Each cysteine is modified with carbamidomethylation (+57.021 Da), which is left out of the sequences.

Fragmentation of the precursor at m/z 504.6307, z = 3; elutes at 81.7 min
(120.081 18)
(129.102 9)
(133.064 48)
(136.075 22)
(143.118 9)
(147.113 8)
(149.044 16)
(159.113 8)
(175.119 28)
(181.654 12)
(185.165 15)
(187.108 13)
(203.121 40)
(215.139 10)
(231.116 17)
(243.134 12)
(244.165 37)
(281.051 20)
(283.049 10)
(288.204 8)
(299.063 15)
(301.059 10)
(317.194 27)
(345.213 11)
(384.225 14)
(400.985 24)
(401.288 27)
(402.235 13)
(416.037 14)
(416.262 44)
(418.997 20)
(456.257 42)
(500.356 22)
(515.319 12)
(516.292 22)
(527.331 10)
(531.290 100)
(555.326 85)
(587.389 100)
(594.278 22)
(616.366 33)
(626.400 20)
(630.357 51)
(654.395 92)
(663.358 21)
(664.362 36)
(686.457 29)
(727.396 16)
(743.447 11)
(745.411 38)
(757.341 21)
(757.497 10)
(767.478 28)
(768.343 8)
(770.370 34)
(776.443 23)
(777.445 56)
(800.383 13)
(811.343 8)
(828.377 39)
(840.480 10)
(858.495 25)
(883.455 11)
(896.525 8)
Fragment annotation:
mz,ion
147.11,y1
244.17,y2
345.21,y3
402.24,y4
515.32,y5
616.37,y6
745.41,y7
858.50,y8
456.26,b4
555.33,b5
654.40,b6
767.48,b7
896.53,b8
129.10,y1-H2O
384.23,y4-H2O
727.40,y7-H2O
840.48,y8-H2O
120.08,b2-NH3 2+
527.33,a5
626.40,a6
Candidate sequences:
1. RVAEVVLETLGTPK (firm, 99%)
PTMs: none; Molecular formula: C67H118N18O21; Calculated monoisotopic mass: 1510.8719 Da; Error: -1.1 ppm; Share of listed intensity explained: 32%; From protein: Transcriptional regulatory protein PdtaR (pdtaR, P9WGM3); Protein positions: 190-203; Protein's organism: Mycobacterium tuberculosis; Neutral mass: 1510.870 Da; Stretches of unproven order: R1-E4
Likely co-fragmented peptide: VGIDQGAEIVDVAAR, charge 3, m/z 504.94; its peaks: y1 175.12, y3 317.19, y4 416.26, y5 531.29, y6 630.36, y7 743.45, b8 770.37, b9 883.46

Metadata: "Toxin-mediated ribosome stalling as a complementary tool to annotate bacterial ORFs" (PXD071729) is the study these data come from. In terms of species, the sample is from Mycobacterium tuberculosis H37Rv. Peptides were produced with trypsin as the protease. Run on Orbitrap Eclipse.